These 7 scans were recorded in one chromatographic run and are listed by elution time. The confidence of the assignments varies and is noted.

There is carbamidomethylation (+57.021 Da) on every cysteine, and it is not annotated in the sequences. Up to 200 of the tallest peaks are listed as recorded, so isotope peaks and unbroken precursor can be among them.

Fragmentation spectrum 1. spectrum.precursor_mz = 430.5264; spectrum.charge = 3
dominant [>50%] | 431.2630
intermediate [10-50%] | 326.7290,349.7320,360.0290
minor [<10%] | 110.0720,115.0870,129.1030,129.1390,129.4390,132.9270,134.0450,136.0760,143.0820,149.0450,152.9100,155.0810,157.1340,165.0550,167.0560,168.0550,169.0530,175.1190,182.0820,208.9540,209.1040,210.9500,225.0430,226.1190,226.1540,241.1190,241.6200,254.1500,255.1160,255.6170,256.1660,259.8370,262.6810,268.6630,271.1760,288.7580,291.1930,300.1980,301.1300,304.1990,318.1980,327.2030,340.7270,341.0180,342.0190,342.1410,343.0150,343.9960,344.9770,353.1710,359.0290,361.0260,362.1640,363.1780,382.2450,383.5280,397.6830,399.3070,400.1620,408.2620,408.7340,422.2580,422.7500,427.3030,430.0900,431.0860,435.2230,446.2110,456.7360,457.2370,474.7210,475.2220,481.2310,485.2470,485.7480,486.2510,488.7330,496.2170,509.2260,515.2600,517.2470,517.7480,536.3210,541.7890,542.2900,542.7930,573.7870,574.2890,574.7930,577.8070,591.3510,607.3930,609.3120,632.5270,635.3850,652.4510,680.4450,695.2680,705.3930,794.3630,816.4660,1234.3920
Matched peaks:
mz,ion
134.0450,y1
342.1410,y3
496.2170,y5
301.1300,b2
509.2260,b4
255.1160,b4++
362.1640,b6++
794.3630,b7
397.6830,b7++
446.2110,b8++
474.7210,b9++
481.2310,a4
110.0720,immonium H
136.0760,immonium Y
255.6170,b4++ isotope
Leading candidate: HYAHVDAPGHAD
P(correct): 40%
Could also be: other, probability 60%

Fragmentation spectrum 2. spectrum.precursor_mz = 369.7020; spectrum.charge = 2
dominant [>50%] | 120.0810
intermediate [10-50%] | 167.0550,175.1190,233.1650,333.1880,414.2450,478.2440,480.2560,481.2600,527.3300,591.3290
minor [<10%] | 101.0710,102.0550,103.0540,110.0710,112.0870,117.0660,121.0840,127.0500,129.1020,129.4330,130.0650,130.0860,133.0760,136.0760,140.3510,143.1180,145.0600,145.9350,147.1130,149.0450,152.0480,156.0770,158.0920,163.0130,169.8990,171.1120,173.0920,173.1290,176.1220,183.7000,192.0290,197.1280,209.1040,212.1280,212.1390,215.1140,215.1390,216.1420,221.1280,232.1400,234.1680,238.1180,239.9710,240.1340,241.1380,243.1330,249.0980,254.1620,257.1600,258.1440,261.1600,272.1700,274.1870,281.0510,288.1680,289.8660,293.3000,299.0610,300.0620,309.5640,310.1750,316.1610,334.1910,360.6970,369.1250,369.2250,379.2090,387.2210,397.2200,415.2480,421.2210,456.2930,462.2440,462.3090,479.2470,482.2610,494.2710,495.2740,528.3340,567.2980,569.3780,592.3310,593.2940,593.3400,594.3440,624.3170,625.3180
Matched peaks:
mz,ion
175.1190,y1
232.1400,y2
333.1880,y3
480.2560,y4
593.3400,y5
145.0600,b2
258.1440,b3
158.0920,y1-NH3
215.1140,y2-NH3
316.1610,y3-NH3
462.2440,y4-H2O
288.1680,y5-H2O++
127.0500,b2-H2O
240.1340,b3-H2O
117.0660,a2
233.1650,int(LF-CO)
261.1600,int(LF)
112.0870,immonium R-NH3
120.0810,immonium F
121.0840,immonium F isotope
176.1220,y1 isotope
234.1680,int(LF-CO) isotope
241.1380,b3-H2O isotope
334.1910,y3 isotope
481.2600,y4 isotope
482.2610,y4 2nd isotope
594.3440,y5 isotope
Leading candidate: GSLFTGR via the M+1 peak
P(correct): 98%
Bond coverage: 5 of 6

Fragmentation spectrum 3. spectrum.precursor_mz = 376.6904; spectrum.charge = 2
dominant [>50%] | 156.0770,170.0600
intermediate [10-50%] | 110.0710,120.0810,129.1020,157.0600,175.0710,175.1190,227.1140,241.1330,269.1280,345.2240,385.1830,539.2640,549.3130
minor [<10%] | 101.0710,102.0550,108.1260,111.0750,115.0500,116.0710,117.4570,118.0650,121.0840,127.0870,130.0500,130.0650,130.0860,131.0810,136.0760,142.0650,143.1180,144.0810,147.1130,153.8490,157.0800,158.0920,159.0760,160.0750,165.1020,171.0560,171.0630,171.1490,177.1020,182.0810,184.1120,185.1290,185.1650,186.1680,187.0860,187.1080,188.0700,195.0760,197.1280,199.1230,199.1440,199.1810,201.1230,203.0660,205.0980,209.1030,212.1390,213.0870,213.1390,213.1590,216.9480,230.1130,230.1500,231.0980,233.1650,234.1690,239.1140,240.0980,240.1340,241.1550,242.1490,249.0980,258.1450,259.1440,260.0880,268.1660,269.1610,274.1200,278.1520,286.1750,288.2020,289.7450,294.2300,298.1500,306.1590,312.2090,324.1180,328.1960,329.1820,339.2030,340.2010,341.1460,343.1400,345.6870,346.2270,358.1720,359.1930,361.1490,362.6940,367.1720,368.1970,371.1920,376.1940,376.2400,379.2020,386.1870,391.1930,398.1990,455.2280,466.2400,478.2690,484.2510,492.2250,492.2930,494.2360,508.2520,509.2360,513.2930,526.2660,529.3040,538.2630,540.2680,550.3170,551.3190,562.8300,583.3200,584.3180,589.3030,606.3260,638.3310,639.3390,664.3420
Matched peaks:
mz,ion
175.1190,y1
288.2020,y2
345.2240,y3
492.2930,y4
549.3130,y5
664.3420,y6
203.0660,b2
260.0880,b3
158.0920,y1-NH3
328.1960,y3-NH3
175.0710,a2
120.0810,immonium F
121.0840,immonium F isotope
346.2270,y3 isotope
550.3170,y5 isotope
551.3190,y5 2nd isotope
Leading candidate: SDGFGLR via the M+1 peak
P(correct): 90%
Bond coverage: 6 of 6

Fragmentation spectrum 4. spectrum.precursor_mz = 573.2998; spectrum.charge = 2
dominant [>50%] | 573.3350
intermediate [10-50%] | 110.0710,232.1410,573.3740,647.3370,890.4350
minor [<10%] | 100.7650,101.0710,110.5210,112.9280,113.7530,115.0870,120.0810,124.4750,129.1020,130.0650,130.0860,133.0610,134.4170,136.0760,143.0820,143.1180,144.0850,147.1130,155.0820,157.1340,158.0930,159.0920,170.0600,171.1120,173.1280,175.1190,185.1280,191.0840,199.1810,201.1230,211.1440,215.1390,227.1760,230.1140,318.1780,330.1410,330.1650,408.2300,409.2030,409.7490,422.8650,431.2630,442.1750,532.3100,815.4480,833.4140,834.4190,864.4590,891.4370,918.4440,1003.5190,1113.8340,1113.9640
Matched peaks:
mz,ion
147.1130,y1
318.1780,y3
431.2630,y4
532.3100,y5
647.3370,y6
833.4140,y7
890.4350,y8
1003.5190,y9
143.0820,b2
129.1020,y1-H2O
130.0860,y1-NH3
115.0870,a2
330.1650,int(DTL)
159.0920,immonium W
144.0850,b2 isotope
834.4190,y7 isotope
891.4370,y8 isotope
Leading candidate: AALGWDTLGNK
P(correct): 99%
Precursor mass error: -2.3 ppm | Bond coverage: 8 of 10

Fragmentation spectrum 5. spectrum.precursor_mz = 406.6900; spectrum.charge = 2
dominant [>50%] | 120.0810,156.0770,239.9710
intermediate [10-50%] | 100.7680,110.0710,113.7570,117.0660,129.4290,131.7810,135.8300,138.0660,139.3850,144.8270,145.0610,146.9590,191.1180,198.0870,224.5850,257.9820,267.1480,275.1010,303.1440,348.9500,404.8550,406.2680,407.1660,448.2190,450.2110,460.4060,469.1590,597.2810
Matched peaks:
mz,ion
156.0770,y1
303.1440,y2
450.2110,y3
597.2810,y4
145.0610,b2
138.0660,y1-H2O
198.0870,b3-H2O
117.0660,a2
110.0710,immonium H
120.0810,immonium F
Leading candidate: GSAFFFH
P(correct): 99%
Precursor mass error: +0.2 ppm | Bond coverage: 5 of 6

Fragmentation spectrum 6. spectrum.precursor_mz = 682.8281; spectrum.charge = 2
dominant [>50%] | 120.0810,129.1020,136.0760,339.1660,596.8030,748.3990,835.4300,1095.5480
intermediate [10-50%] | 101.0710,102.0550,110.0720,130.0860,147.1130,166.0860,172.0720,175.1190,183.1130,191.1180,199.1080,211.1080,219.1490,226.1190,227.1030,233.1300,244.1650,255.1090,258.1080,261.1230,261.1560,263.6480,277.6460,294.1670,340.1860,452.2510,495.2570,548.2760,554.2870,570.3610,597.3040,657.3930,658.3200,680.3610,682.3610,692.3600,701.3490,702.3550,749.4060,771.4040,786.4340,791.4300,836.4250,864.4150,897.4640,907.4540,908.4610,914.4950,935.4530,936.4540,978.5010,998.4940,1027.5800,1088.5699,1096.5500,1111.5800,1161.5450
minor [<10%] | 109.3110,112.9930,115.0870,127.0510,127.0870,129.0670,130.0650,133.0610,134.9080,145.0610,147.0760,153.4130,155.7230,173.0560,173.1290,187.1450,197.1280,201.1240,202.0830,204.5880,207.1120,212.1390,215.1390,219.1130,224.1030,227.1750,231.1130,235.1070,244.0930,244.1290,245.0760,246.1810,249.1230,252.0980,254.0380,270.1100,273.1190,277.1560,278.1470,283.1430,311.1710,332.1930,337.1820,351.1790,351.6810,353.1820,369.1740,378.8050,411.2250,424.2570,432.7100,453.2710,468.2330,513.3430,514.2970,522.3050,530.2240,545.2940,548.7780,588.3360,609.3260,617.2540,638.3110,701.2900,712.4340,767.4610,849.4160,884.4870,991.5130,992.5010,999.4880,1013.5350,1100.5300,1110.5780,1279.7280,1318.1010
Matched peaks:
mz,ion
175.1190,y1
522.3050,y4
748.3990,y6
835.4300,y7
998.4940,y8
1095.5480,y9
548.2760,y9++
596.8030,y10++
173.0560,b2
270.1100,b3
530.2240,b5
617.2540,b6
252.0980,b3-H2O
145.0610,a2
102.0550,immonium E
120.0810,immonium F
136.0760,immonium Y
548.7780,y9++ isotope
597.3040,y10++ isotope
749.4060,y6 isotope
1096.5500,y9 isotope
Leading candidate: N[Deamidated]GPPYSPEFISR
P(correct): 95%
Precursor mass error: +0.6 ppm | Bond coverage: 7 of 11

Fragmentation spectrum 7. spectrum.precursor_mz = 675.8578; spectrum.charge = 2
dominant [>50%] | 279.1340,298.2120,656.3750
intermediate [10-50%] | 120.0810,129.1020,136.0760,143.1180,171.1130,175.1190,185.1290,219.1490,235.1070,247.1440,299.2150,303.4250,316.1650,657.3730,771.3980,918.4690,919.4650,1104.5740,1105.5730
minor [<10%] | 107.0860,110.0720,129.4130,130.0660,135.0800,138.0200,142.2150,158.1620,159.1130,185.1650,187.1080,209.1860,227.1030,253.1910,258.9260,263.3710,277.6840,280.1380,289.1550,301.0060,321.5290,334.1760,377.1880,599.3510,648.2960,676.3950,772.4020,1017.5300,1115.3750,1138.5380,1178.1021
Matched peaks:
mz,ion
175.1190,y1
599.3510,y5
656.3750,y6
771.3980,y7
918.4690,y8
1017.5300,y9
1104.5740,y10
247.1440,b2
334.1760,b3
316.1650,b3-H2O
219.1490,a2
159.1130,int(SV-CO)
187.1080,int(SV)
235.1070,int(FS)
120.0810,immonium F
657.3730,y6 isotope
772.4020,y7 isotope
919.4650,y8 isotope
1105.5730,y10 isotope
Leading candidate: VFSVFDGPIVDR
P(correct): 99%
Precursor mass error: +2.3 ppm | Bond coverage: 7 of 11

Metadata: Species in the dataset: Homo sapiens and Mycobacterium tuberculosis H37Rv. Enzyme: trypsin. Acquisition instrument: Q Exactive HF-X.